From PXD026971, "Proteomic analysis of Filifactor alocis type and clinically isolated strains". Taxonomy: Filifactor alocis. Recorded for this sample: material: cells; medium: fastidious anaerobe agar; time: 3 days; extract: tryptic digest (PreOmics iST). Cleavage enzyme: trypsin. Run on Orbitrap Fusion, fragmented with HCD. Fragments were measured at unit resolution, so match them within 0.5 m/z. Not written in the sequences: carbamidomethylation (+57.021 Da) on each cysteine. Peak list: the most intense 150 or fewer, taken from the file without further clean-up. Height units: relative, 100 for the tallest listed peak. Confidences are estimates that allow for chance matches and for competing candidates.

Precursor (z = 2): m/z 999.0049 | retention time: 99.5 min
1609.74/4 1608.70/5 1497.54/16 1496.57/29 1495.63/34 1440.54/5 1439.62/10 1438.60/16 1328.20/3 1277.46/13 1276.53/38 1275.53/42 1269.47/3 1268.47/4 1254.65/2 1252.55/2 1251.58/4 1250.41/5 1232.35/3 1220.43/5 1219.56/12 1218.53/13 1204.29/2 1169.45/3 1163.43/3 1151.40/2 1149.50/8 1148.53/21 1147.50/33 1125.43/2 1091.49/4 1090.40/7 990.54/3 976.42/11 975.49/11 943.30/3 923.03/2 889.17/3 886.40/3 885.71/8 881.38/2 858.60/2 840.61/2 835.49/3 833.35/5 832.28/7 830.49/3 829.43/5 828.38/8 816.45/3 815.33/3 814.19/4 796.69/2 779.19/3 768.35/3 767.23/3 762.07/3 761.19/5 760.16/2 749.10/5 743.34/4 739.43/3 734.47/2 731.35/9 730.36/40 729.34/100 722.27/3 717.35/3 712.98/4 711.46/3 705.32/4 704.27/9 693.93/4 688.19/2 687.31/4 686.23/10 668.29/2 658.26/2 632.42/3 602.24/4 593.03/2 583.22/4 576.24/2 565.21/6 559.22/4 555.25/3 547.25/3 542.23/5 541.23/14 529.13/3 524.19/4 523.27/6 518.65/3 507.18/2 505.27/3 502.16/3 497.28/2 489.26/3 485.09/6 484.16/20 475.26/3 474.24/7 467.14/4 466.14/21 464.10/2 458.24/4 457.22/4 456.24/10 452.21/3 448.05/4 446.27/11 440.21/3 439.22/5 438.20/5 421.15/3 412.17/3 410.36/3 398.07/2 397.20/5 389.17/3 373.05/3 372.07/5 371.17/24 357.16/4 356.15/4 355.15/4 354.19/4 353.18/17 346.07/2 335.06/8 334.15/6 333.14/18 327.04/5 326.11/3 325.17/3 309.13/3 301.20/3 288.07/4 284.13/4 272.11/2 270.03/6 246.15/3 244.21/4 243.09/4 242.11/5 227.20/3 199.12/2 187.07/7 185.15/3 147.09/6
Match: EGTTLGYGAGDFVPWLSVK
Confidence: 0.99
Next best: none
Calculated mass: 1995.9942 Da | Error: +0.5 ppm | Bonds covered: 16 of 18 | Protein: 34 kDa membrane antigen (HMPREF0389_01277, D6GT39) | Protein positions: 109-127
Fragment ions: 147.09 -> y1 | 246.15 -> y2 | 270.03 -> b3-H2O | 288.07 -> b3 | 333.14 -> y3 | 371.17 -> b4-H2O | 372.07 -> b4-H2O M+1 | 446.27 -> y4 | 474.24 -> a5 | 484.16 -> b5-H2O | 485.09 -> b5-H2O M+1 | 502.16 -> b5 | 541.23 -> b6-H2O | 542.23 -> b6-H2O M+1 | 559.22 -> b6 | 632.42 -> y5 | 704.27 -> b7-H2O | 705.32 -> b7-H2O M+1 | 722.27 -> b7 | 729.34 -> y6 | 730.36 -> y6 M+1 | 761.19 -> b8-H2O | 762.07 -> b8-H2O M+1 | 779.19 -> b8 | 828.38 -> y7 | 829.43 -> y7 M+1 | 832.28 -> b9-H2O | 975.49 -> y8 | 1090.40 -> y9 | 1091.49 -> y9 M+1 | 1147.50 -> y10 | 1148.53 -> y10 M+1 | 1151.40 -> b12-H2O | 1169.45 -> b12 | 1218.53 -> y11 | 1219.56 -> y11 M+1 | 1250.41 -> b13-H2O | 1251.58 -> b13-H2O M+1 | 1268.47 -> b13 | 1269.47 -> b13 M+1 | 1275.53 -> y12 | 1276.53 -> y12 M+1 | 1438.60 -> y13 | 1439.62 -> y13 M+1 | 1495.63 -> y14 | 1496.57 -> y14 M+1 | 1608.70 -> y15 | 1609.74 -> y15 M+1